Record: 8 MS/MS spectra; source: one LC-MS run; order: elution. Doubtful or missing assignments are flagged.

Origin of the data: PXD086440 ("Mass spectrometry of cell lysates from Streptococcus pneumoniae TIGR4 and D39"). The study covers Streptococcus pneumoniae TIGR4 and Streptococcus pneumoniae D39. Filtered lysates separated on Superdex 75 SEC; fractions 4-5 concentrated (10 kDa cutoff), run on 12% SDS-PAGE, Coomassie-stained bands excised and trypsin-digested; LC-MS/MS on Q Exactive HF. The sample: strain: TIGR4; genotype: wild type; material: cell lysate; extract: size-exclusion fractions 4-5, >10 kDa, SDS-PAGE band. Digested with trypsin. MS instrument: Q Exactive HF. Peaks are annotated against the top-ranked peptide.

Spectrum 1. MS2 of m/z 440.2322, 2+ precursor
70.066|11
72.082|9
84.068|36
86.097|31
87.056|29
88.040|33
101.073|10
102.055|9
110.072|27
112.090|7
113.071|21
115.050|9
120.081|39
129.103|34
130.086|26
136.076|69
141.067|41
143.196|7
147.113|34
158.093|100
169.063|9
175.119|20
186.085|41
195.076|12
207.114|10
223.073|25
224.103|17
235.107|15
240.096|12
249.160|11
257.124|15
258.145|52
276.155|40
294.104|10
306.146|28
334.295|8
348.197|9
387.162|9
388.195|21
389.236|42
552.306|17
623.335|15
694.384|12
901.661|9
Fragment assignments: 86.097 is immonium L/I, 87.056 is a1, 102.055 is immonium E, 129.103 is y1-H2O, 130.086 is y1-NH3, 136.076 is immonium Y, 147.113 is y1, 158.093 is a2, 169.063 is b2-NH3, 186.085 is b2, 207.114 is int AY-CO, 235.107 is int AY, 240.096 is b3-NH3, 257.124 is b3, 258.145 is y2-H2O, 276.155 is y2, 306.146 is int AAY, 389.236 is y3, 552.306 is y4, 623.335 is y5, 694.384 is y6
Best candidate: NAAAYIEK, 99%
Precursor mass error: +0.1 ppm
Share of listed intensity explained: 62%
Residues whose order the peaks leave open: N1-A2

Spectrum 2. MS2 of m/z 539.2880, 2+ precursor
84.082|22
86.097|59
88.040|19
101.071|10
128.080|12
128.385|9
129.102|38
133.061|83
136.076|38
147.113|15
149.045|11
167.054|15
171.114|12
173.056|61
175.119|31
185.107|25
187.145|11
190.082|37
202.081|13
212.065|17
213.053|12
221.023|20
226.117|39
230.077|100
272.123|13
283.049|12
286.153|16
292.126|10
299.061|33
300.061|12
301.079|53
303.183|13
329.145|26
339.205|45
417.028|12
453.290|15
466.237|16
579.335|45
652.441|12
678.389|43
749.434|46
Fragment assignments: 86.097 is immonium L/I, 88.040 is a1, 101.071 is immonium Q, 136.076 is immonium Y, 171.114 is int VA, 175.119 is y1, 202.081 is a2, 212.065 is b2-H2O, 213.053 is b2-NH3, 230.077 is b2, 286.153 is y2-NH3, 303.183 is y2, 329.145 is b3, 466.237 is y3, 579.335 is y4, 678.389 is y5, 749.434 is y6
Best candidate: DNVAVLYQR, 99%
Precursor mass error: -0.0 ppm
Share of listed intensity explained: 46%
Residues whose order the peaks leave open: D1-N2

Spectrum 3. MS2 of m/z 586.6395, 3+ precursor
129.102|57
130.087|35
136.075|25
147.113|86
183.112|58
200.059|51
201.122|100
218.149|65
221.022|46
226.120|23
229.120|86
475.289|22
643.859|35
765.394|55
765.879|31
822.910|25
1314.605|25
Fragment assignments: 129.102 is y1-H2O, 130.087 is y1-NH3, 147.113 is y1, 201.122 is a2, 218.149 is y2, 229.120 is b2, 475.289 is y5, 643.859 is y12++, 765.394 is y15++, 822.910 is y16++
Best candidate: LDAGDGEDRQILSGIAK, 90%
Precursor mass error: +0.6 ppm
Share of listed intensity explained: 69%
Residues whose order the peaks leave open: A3-D5, G6-L12, S13-I15

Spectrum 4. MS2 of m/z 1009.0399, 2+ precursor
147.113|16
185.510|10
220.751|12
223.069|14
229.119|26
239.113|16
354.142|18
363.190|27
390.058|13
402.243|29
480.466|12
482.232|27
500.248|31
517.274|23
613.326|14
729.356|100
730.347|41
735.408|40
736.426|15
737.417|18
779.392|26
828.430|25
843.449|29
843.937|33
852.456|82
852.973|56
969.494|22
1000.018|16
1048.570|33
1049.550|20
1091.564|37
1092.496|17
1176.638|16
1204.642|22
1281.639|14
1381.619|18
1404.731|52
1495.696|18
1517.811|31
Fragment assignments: 147.113 is y1, 239.113 is int HT, 363.190 is y3, 482.232 is y4-H2O, 500.248 is y4, 613.326 is y5, 737.417 is b7, 843.449 is y16-H2O++, 843.937 is y16-NH3++, 852.456 is y16++, 969.494 is y9, 1000.018 is prec-H2O++, 1048.570 is b10, 1404.731 is b14, 1517.811 is b15
Best candidate: VVDPLGRPVDGLGEIHTDK, 90%
Precursor mass error: +0.6 ppm
Share of listed intensity explained: 42%
Residues whose order the peaks leave open: V1-D3, P4-R7, P8-D10, G11-E14, T17-D18

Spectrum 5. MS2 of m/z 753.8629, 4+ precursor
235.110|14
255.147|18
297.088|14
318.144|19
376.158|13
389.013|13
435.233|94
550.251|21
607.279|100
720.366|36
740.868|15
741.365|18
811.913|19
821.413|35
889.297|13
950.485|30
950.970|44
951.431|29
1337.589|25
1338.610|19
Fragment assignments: 235.110 is b2, 255.147 is y2-NH3, 318.144 is b3-H2O, 435.233 is b4, 607.279 is y5, 720.366 is y6, 821.413 is y7
Best candidate: YATVKPIRDEDGYIYDYETIGDYPR, 60%

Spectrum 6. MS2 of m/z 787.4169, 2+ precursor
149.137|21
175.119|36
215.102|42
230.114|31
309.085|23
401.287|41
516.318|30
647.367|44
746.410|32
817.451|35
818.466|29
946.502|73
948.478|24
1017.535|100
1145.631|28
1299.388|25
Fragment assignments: 175.119 is y1, 215.102 is b2, 230.114 is int TQ, 401.287 is y3, 516.318 is y4, 746.410 is y6, 817.451 is y7, 946.502 is y8, 1017.535 is y9
Best candidate: VDLTQAEAVMDIIR, 99%
Precursor mass error: +0.7 ppm
Share of listed intensity explained: 68%
Residues whose order the peaks leave open: V1-D2, L3-Q5, V9-M10

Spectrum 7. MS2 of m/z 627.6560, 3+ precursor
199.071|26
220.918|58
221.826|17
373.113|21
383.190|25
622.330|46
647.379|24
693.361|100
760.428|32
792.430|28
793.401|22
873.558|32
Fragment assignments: 373.113 is b3-NH3, 622.330 is y5, 693.361 is y6, 792.430 is y7
Best candidate: QNM[Oxidation]ISGILDTVAYNVAR, 60%

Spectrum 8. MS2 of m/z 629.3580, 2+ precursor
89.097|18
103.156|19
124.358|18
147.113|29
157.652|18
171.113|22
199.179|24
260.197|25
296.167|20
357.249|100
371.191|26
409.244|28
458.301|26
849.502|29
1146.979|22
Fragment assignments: 147.113 is y1, 260.197 is y2, 357.249 is y3, 409.244 is b4, 458.301 is y4
Best candidate: [Gln->pyro-Glu]-QALIDYLTPLK, 99%
Precursor mass error: -0.2 ppm
Share of listed intensity explained: 49%
Residues whose order the peaks leave open: Q1-I4, D5-L7